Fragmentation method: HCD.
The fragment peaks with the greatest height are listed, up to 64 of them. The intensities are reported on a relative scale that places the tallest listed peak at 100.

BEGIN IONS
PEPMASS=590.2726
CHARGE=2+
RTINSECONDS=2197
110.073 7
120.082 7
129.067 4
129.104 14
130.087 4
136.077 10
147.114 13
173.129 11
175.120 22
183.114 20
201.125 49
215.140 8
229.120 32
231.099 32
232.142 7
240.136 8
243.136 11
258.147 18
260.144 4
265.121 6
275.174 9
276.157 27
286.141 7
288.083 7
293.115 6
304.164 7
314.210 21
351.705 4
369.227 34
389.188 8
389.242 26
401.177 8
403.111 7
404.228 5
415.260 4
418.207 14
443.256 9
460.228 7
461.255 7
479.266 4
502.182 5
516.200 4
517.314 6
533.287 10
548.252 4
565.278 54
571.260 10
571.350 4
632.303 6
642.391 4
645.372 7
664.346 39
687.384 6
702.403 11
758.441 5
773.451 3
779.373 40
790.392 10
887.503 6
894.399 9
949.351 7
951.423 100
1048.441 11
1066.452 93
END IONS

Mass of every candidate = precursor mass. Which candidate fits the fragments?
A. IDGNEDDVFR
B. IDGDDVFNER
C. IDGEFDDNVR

Answer: B
Matched b and y ions per candidate: 6 for A, 12 for B and 6 for C.

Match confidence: almost certain
Peak annotations: 120.08 is Imm-F, 175.12 is y1, 201.13 is a2, 229.12 is b2, 258.15 is a3, 286.14 is b3, 288.08 is int. DGD, 304.16 is y2, 401.18 is y3-NH3, 403.11 is int. DGDD, 418.21 is y3, 516.20 is b5, 548.25 is y4-NH3, 565.28 is y4, 664.35 is y5, 779.37 is y6, 894.40 is y7, 951.42 is y8, 1048.44 is y9-H2O, 1066.45 is y9